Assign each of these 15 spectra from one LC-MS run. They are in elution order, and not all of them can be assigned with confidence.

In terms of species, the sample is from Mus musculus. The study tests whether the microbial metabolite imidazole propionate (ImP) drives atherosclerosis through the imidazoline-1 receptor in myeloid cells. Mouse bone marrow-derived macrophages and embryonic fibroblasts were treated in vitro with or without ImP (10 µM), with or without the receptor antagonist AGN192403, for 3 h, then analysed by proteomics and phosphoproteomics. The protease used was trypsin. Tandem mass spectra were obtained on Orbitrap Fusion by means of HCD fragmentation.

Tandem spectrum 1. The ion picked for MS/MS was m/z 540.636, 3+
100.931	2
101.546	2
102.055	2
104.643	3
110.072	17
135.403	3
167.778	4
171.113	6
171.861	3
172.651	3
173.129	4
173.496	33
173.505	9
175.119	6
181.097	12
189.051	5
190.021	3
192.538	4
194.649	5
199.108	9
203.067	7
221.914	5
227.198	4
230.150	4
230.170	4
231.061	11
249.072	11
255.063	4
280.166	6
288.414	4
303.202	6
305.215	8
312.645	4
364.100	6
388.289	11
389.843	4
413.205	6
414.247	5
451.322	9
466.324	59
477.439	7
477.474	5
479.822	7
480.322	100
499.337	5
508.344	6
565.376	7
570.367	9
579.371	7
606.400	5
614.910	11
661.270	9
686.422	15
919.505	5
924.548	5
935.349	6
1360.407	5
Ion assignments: 231.061 [y(2)-H2O] | 249.072 [y(2)] | 305.215 [cleaved tag] | 364.100 [y(3)] | 413.205 [internal PTVD] | 414.247 [b(4)] | 480.322 [b(6)++] | 570.367 [b(8)-H2O++] | 579.371 [b(8)++] | 661.270 [y(6)] | 686.422 [b(10)++]
Suggested sequence: RGVTIK[TMTpro]PTVDDD
ID confidence: 0.75

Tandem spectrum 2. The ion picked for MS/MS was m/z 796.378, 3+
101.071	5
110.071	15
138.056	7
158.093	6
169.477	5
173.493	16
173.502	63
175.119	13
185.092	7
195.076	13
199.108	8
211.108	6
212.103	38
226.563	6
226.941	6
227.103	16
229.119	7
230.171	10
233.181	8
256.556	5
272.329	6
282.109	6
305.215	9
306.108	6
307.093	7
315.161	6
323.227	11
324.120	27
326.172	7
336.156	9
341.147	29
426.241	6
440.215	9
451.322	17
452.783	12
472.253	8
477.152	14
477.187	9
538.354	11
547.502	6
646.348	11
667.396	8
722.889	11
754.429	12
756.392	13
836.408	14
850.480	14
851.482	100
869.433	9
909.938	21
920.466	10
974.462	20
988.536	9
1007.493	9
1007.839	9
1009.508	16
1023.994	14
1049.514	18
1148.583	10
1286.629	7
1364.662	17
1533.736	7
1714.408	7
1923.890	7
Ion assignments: 110.071 [H immonium] | 185.092 [internal PS] | 195.076 [b(2)-NH3] | 199.108 [internal PE-CO] | 211.108 [internal EV-H2O] | 212.103 [b(2)] | 227.103 [internal PE] | 229.119 [internal EV] | 305.215 [cleaved tag] | 324.120 [b(3)-NH3] | 326.172 [internal PEV] | 341.147 [b(3)] | 426.241 [y(5)++] | 440.215 [b(4)] | 451.322 [y(1)] | 538.354 [y(2)] | 646.348 [y(9)++] | 667.396 [y(3)] | 754.429 [y(4)] | 756.392 [y(11)++] | 836.408 [y(12)++] | 851.482 [y(5)] | 909.938 [y(13)++] | 974.462 [y(14)++] | 988.536 [y(6)] | 1023.994 [y(15)++]
Suggested sequence: NPEVEFC[Carbamidomethyl]GYTTTHPSESK[TMTpro]
ID confidence: 0.99
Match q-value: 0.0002

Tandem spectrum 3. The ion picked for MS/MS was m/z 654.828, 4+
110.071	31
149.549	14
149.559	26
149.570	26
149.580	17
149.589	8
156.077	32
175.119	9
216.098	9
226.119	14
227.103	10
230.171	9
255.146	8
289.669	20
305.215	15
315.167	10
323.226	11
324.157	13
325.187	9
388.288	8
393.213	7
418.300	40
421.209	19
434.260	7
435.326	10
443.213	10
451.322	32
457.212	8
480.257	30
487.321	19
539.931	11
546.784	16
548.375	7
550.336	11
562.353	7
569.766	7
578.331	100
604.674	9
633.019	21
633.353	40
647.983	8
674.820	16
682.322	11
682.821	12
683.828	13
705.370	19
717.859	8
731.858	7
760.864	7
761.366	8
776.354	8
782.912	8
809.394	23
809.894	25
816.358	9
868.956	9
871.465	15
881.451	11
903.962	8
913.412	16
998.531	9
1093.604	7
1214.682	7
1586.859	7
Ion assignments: 110.071 [H immonium] | 156.077 [y(1)] | 255.146 [y(2)] | 305.215 [cleaved tag] | 324.157 [internal PPE] | 325.187 [internal PQV] | 418.300 [b(1)] | 421.209 [internal PPPE] | 480.257 [y(4)] | 539.931 [y(15)+++] | 550.336 [a(2)] | 578.331 [b(2)] | 683.828 [y(12)++] | 705.370 [y(6)] | 760.864 [y(14)++] | 761.366 [y(14)++ M+1] | 809.394 [y(15)++] | 809.894 [y(15)++ M+1] | 998.531 [b(6)]
Suggested sequence: [TMTpro]-LC[Carbamidomethyl]PPPEPPGGLC[Carbamidomethyl]HGHPQPQVH as its M+1 isotope
ID confidence: 0.90
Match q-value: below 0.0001

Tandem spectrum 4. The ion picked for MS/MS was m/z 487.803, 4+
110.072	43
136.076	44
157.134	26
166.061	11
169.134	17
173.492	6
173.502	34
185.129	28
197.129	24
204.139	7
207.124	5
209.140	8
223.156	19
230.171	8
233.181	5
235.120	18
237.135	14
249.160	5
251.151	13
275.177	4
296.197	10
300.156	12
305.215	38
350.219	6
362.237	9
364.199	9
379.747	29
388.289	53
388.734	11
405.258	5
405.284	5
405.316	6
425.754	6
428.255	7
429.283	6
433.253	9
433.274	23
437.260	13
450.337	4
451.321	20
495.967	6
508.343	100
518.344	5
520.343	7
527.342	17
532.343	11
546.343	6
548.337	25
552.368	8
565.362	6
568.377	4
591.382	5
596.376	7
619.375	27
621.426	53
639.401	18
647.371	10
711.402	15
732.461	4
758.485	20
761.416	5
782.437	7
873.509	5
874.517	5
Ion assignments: 110.072 [H immonium] | 136.076 [Y immonium] | 157.134 [a(2)] | 169.134 [internal PV-CO] | 185.129 [b(2)] | 197.129 [internal PV] | 209.140 [internal VH-CO] | 223.156 [internal HI-CO] | 237.135 [internal VH] | 251.151 [internal HI] | 296.197 [internal PVV] | 300.156 [b(3)] | 305.215 [cleaved tag] | 350.219 [internal VHI] | 379.747 [y(4)++] | 429.283 [y(5)++] | 451.321 [y(1)] | 508.343 [y(2)] | 520.343 [internal DK[TMTpro]-CO] | 527.342 [y(7)++] | 546.343 [internal PVVHI] | 548.337 [internal DK[TMTpro]] | 568.377 [internal K[TMTpro]Y-CO] | 596.376 [internal K[TMTpro]Y] | 619.375 [internal ADK[TMTpro]] | 621.426 [y(3)] | 711.402 [internal DK[TMTpro]Y] | 732.461 [b(4)] | 758.485 [y(4)] | 782.437 [internal ADK[TMTpro]Y]
Suggested sequence: LADK[TMTpro]YPVVHIGK[TMTpro]
ID confidence: 0.99
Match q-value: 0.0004

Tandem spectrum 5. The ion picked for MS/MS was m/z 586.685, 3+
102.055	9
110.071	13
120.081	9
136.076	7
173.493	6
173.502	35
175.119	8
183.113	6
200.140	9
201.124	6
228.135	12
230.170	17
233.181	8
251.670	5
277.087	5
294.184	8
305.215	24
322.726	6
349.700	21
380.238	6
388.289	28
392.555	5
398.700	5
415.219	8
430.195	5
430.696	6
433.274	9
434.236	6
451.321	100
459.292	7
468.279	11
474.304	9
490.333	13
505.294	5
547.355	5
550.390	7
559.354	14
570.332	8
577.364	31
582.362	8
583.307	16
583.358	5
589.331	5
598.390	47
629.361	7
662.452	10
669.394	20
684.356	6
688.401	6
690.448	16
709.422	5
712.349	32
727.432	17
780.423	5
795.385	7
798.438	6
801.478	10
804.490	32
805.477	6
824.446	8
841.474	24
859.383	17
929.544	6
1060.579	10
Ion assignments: 102.055 [E immonium] | 120.081 [F immonium] | 305.215 [cleaved tag] | 451.321 [y(1)] | 459.292 [b(6)++] | 490.333 [b(2)] | 559.354 [b(3)-H2O] | 577.364 [b(3)] | 598.390 [y(2)] | 662.452 [a(4)] | 690.448 [b(4)] | 709.422 [y(3)-H2O] | 727.432 [y(3)] | 804.490 [b(5)] | 824.446 [y(4)-NH3] | 841.474 [y(4)]
Suggested sequence: K[TMTpro]GSLNINEFK[TMTpro]
ID confidence: 0.95
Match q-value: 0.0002

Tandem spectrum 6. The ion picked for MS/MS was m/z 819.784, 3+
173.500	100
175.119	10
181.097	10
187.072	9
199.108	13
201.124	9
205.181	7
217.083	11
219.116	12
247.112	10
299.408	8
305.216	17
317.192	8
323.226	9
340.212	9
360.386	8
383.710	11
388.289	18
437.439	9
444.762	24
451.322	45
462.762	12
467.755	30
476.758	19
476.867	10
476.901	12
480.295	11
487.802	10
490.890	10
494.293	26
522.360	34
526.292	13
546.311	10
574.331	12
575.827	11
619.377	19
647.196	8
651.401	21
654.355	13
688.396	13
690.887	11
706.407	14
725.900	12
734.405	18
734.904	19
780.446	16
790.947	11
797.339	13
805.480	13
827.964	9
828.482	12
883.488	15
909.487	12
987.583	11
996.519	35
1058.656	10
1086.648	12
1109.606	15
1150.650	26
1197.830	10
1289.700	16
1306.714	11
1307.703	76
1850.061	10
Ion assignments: 181.097 [internal PT-H2O] | 187.072 [internal GE] | 199.108 [internal PT] | 201.124 [internal LS] | 217.083 [internal ES] | 219.116 [internal VM[Oxidation]-CO] | 247.112 [internal VM[Oxidation]] | 305.216 [cleaved tag] | 451.322 [y(1)] | 467.755 [b(6)-H2O++] | 476.758 [b(6)++] | 522.360 [y(2)] | 526.292 [b(7)++] | 575.827 [b(8)++] | 619.377 [b(3)] | 651.401 [y(3)] | 654.355 [y(9)++] | 688.396 [b(4)-H2O] | 706.407 [b(4)] | 780.446 [y(4)] | 805.480 [b(5)] | 909.487 [y(5)] | 987.583 [b(7)-CH4SO] | 996.519 [y(6)] | 1086.648 [b(8)-CH4SO] | 1109.606 [y(7)] | 1150.650 [b(8)] | 1289.700 [y(9)-H2O] | 1307.703 [y(9)]
Suggested sequence: K[TMTpro]GESVM[Oxidation]VVPTLSEEEAK[TMTpro]
ID confidence: 0.85
Alternative assignments: [TMTpro]-KGESVM[Oxidation]VVPTLSEEEAK[TMTpro] (0.15)
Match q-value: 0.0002

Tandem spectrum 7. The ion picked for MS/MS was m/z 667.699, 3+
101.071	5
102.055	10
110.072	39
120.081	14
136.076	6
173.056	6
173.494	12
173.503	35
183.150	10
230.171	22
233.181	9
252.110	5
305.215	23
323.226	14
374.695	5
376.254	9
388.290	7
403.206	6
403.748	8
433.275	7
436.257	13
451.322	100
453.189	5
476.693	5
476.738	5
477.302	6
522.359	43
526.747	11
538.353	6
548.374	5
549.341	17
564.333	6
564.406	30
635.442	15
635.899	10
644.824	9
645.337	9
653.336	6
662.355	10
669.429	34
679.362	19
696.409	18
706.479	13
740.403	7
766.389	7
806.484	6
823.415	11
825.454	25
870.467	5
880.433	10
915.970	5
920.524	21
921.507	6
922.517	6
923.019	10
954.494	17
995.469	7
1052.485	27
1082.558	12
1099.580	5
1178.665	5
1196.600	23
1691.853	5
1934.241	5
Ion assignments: 102.055 [E immonium] | 305.215 [cleaved tag] | 376.254 [b(1)] | 451.322 [y(1)] | 477.302 [b(2)] | 564.333 [b(3)] | 564.406 [y(2)] | 635.442 [y(3)] | 679.362 [b(4)] | 706.479 [y(4)] | 766.389 [b(5)] | 823.415 [b(6)] | 880.433 [b(7)] | 995.469 [b(8)] | 1052.485 [b(9)]
Suggested sequence: [TMTpro]-ATSDSGGDGLEAALK[TMTpro] as its M+1 isotope
ID confidence: 0.99
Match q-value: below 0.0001

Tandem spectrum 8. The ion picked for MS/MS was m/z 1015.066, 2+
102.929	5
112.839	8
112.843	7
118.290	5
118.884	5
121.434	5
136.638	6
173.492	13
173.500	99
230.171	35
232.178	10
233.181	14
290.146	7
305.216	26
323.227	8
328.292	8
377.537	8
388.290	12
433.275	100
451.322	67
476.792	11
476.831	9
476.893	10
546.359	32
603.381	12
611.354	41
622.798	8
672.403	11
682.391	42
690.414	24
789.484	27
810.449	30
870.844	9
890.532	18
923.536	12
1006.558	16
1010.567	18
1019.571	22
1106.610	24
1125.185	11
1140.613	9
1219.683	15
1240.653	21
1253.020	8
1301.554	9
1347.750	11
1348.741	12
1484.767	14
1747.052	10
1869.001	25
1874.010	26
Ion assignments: 305.216 [cleaved tag] | 433.275 [b(1)] | 451.322 [y(1)] | 546.359 [b(2)] | 603.381 [b(3)] | 611.354 [y(2)] | 672.403 [b(4)-H2O] | 682.391 [y(3)] | 690.414 [b(4)] | 789.484 [b(5)] | 810.449 [y(4)] | 890.532 [b(6)] | 923.536 [y(5)] | 1006.558 [parent-NH3++] | 1010.567 [y(6)] | 1019.571 [b(7)] | 1106.610 [b(8)] | 1219.683 [b(9)] | 1240.653 [y(8)] | 1347.750 [b(10)]
Suggested sequence: [TMTpro]-QIGSVTESLQAC[Carbamidomethyl]K[TMTpro]
ID confidence: 0.50
Alternative assignments: [TMTpro]-QIGSVTESIQAC[Carbamidomethyl]K[TMTpro] (0.50)

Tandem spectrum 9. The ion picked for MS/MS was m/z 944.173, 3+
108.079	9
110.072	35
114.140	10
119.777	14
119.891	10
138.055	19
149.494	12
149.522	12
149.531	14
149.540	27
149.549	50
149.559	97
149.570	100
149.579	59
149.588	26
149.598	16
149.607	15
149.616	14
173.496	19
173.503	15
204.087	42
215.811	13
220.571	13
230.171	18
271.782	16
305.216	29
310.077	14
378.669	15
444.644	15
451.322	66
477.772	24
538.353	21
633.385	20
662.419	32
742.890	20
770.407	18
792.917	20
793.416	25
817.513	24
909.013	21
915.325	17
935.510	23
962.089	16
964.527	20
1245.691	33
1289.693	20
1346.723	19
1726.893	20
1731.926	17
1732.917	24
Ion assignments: 110.072 [H immonium] | 305.216 [cleaved tag] | 451.322 [y(1)] | 633.385 [b(4)] | 662.419 [y(3)] | 792.917 [b(13)++] | 793.416 [b(13)++ M+1] | 817.513 [b(6)] | 964.527 [y(6)] | 1245.691 [y(9)] | 1289.693 [b(10)] | 1346.723 [b(11)]
Suggested sequence: [TMTpro]-GATVLAVDEEGHTPALAC[Carbamidomethyl]APNK[TMTpro] as its M+1 isotope
ID confidence: 0.85
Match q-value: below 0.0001

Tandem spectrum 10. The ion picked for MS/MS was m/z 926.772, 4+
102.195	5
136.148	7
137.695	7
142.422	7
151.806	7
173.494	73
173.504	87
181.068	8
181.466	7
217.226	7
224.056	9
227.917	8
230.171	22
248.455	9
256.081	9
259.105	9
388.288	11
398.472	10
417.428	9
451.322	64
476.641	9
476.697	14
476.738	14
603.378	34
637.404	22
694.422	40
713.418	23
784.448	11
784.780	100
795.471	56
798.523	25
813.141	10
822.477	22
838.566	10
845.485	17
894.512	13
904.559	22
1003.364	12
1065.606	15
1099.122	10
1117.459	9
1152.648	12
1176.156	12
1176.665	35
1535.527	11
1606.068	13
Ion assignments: 259.105 [internal SGGG] | 451.322 [y(1)] | 603.378 [b(8)+++] | 637.404 [y(2)] | 694.422 [y(3)] | 713.418 [b(11)+++] | 784.780 [b(13)+++] | 795.471 [y(4)] | 798.523 [b(6)++] | 822.477 [b(14)+++] | 838.566 [b(2)] | 904.559 [b(8)++] | 1065.606 [y(8)] | 1152.648 [y(9)] | 1176.665 [b(13)++]
Suggested sequence: [TMTpro]-K[TMTpro]TPVK[TMTpro]EPN[Deamidated]SENVDISSGGGVTGWK[TMTpro]
ID confidence: 0.90
Alternative assignments: [TMTpro]-K[TMTpro]TPVK[TMTpro]EPNSEN[Deamidated]VDISSGGGVTGWK[TMTpro] (0.05)
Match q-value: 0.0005

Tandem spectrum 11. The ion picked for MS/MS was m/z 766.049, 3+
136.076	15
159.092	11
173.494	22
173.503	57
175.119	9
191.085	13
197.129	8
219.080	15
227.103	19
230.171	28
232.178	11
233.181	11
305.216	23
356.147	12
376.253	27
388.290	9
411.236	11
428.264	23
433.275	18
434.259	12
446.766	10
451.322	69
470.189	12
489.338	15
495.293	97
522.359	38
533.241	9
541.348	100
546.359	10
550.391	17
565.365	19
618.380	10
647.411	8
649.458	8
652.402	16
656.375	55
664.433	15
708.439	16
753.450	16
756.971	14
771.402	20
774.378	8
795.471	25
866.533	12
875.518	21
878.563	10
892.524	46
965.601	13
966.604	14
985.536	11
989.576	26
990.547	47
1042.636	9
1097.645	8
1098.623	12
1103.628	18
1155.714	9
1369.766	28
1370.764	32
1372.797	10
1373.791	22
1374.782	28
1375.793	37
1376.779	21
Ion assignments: 159.092 [W immonium] | 191.085 [a(2)] | 219.080 [b(2)] | 305.216 [cleaved tag] | 356.147 [internal PEE] | 446.766 [y(5)++] | 451.322 [y(1)] | 470.189 [internal PEEN] | 495.293 [y(6)++] | 522.359 [y(2)] | 533.241 [b(5)] | 708.439 [y(3)] | 771.402 [y(11)-H2O++] | 774.378 [b(8)-CH4SO] | 795.471 [y(4)] | 892.524 [y(5)] | 989.576 [y(6)] | 1103.628 [y(7)]
Suggested sequence: M[Oxidation]ASNIFGTPEENPPSWAK[TMTpro]
ID confidence: 0.99
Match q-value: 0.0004

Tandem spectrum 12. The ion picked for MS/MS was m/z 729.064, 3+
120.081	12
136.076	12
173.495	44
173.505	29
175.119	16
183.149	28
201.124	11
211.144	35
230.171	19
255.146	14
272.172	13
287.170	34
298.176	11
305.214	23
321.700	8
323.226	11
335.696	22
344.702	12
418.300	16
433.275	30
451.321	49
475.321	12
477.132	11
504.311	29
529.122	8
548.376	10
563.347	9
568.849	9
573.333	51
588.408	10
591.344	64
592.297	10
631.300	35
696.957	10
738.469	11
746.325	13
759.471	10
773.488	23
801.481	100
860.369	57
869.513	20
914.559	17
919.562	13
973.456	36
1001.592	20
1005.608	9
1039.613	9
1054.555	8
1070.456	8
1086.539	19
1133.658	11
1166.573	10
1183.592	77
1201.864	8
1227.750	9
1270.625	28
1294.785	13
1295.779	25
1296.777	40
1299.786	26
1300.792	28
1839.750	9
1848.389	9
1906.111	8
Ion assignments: 175.119 [y(1)] | 183.149 [internal PL-CO] | 201.124 [internal IS] | 211.144 [internal PL] | 255.146 [y(2)-NH3] | 272.172 [y(2)] | 298.176 [internal SPL] | 305.214 [cleaved tag] | 433.275 [b(1)] | 504.311 [b(2)] | 563.347 [a(3)] | 573.333 [b(3)-H2O] | 591.344 [b(3)] | 592.297 [y(10)++] | 631.300 [y(5)] | 746.325 [y(6)] | 773.488 [a(5)] | 801.481 [b(5)] | 860.369 [y(7)] | 914.559 [b(6)] | 973.456 [y(8)] | 1001.592 [b(7)] | 1086.539 [y(9)] | 1166.573 [y(10)-NH3] | 1183.592 [y(10)] | 1270.625 [y(11)]
Suggested sequence: [TMTpro]-QASPLISPLLNDQAC[Carbamidomethyl]PR as its M+1 isotope
ID confidence: 0.99
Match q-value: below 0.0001

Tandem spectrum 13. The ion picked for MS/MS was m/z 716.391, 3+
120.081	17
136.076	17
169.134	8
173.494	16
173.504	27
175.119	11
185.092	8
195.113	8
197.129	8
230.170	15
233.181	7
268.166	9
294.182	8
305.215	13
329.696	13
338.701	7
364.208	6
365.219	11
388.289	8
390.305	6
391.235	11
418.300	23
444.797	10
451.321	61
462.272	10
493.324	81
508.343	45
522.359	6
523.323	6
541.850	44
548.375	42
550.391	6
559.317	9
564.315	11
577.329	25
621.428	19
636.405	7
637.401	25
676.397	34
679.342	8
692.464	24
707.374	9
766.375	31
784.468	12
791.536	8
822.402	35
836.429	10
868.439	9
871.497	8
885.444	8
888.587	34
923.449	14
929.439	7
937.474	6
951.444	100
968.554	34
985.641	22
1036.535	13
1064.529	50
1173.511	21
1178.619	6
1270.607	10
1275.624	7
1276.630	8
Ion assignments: 120.081 [F immonium] | 305.215 [cleaved tag] | 451.321 [y(1)] | 559.317 [b(4)-H2O] | 577.329 [b(4)] | 637.401 [y(2)] | 676.397 [b(5)] | 784.468 [y(3)] | 836.429 [b(6)] | 871.497 [y(4)] | 937.474 [b(7)] | 968.554 [y(5)] | 1178.619 [b(9)]
Suggested sequence: [TMTpro]-GGGTVC[Carbamidomethyl]TQLPSFWK[TMTpro] as its M+1 isotope
ID confidence: 0.99
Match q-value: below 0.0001

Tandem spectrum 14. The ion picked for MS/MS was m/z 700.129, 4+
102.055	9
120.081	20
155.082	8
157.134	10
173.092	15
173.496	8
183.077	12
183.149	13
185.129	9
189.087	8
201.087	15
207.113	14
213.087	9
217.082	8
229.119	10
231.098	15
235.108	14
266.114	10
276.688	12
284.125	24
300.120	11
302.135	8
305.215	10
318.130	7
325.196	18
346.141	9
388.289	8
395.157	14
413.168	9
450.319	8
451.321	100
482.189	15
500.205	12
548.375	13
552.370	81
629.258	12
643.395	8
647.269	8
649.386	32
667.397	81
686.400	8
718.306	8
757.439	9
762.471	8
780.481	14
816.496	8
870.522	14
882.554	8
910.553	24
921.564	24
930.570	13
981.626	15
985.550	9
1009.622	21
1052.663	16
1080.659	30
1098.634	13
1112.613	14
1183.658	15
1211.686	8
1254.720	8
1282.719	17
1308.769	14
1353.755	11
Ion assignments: 102.055 [a(1)] | 120.081 [F immonium] | 157.134 [internal AL-CO] | 173.092 [a(2)] | 183.077 [b(2)-H2O] | 185.129 [internal AL] | 189.087 [internal ES-CO] | 201.087 [b(2)] | 207.113 [internal SF-CO] | 213.087 [internal DP] | 217.082 [internal ES] | 229.119 [internal LD] | 231.098 [internal TE] | 235.108 [internal SF] | 276.688 [y(2)++] | 284.125 [b(3)-H2O] | 300.120 [internal SDP] | 302.135 [b(3)] | 305.215 [cleaved tag] | 318.130 [internal TES] | 325.196 [y(3)-H2O++] | 413.168 [b(4)-H2O] | 451.321 [y(1)] | 500.205 [b(5)-H2O] | 552.370 [y(2)] | 643.395 [internal PILYR] | 647.269 [b(6)-H2O] | 649.386 [y(3)-H2O] | 667.397 [y(3)] | 718.306 [b(7)-H2O] | 762.471 [y(4)-H2O] | 780.481 [y(4)] | 816.496 [y(12)-H2O++] | 921.564 [y(14)-H2O++] | 930.570 [y(14)++]
Suggested sequence: EATESFASDPILYRPVAVALDTK[TMTpro]
ID confidence: 0.90
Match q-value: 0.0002

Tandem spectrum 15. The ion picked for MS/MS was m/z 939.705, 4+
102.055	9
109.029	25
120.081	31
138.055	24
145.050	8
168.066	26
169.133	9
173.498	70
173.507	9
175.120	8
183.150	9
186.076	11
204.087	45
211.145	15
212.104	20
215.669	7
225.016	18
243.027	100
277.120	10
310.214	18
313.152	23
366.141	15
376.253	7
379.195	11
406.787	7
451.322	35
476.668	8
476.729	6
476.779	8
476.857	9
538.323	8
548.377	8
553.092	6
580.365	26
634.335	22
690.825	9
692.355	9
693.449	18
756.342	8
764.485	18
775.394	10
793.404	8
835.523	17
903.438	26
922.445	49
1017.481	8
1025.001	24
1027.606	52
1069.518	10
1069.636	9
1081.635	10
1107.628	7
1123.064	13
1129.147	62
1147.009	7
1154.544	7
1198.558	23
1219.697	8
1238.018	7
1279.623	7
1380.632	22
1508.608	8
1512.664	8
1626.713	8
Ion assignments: 102.055 [E immonium] | 120.081 [F immonium] | 175.120 [y(1)] | 310.214 [internal VPL] | 313.152 [internal PNT] | 538.323 [internal PLVID] | 634.335 [y(6)] | 690.825 [y(13)++] | 692.355 [b(4)] | 756.342 [y(14)++] | 775.394 [b(5)-H2O] | 793.404 [b(5)] | 903.438 [y(9)] | 922.445 [b(6)] | 1017.481 [y(10)] | 1025.001 [y(19)++] | 1069.518 [b(7)] | 1123.064 [y(21)++] | 1154.544 [y(11)] | 1198.558 [b(8)] | 1380.632 [y(13)] | 1626.713 [y(15)]
Suggested sequence: [TMTpro]-DANSTEFEPNTPVPLVIDMPEHNPGDLGGTMR as its M+1 isotope
ID confidence: 0.65
Alternative assignments: [TMTpro]-DANSTEFEPN[Deamidated]TPVPLVIDMPEHNPGDLGGTMR (0.20)